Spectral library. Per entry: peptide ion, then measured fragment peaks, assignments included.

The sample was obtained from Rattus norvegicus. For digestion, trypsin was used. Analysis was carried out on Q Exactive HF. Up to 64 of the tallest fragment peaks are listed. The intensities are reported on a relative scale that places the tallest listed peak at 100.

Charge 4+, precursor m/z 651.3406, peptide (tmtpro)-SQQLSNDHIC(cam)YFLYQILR
110.071 30 imm H
120.081 75 imm F
136.076 81 imm Y
175.119 25 y1
181.061 6
181.097 5
216.098 13
230.170 8
271.177 7 y2-NH3
288.203 11 y2
292.129 12 YQ internal
305.215 6 tag ion
323.225 23
401.287 24 y3
405.213 6 LYQ internal
451.320 23
479.279 9
511.336 7 y4-H2O
512.319 13 y4-NH3
529.346 43 y4
548.373 5
580.362 7
592.363 15
619.376 6
675.383 5 y5-NH3
679.437 6
680.396 6
692.409 95 y5
750.422 7
767.431 9
805.493 43 y6
826.499 6
838.468 8
871.460 6
952.562 13 y7
954.496 7
982.491 5
999.518 8
1077.552 9 b7
1112.603 6
1115.630 9 y8
1186.614 23 a8
1197.582 5 b8-NH3
1214.610 43 b8
1272.636 9
1275.656 21 y9
1299.699 17 a9
1300.787 100
1327.694 29 b9
1388.740 7 y10
1396.714 20
1434.687 7
1459.728 17 a10
1470.698 7 b10-NH3
1487.724 61 b10
1559.778 16
1568.917 8
1622.792 33 a11
1650.787 39 b11
1769.859 19 a12
1797.855 25 b12
1910.941 6 b13
2117.368 6
2369.227 5
How sure: confident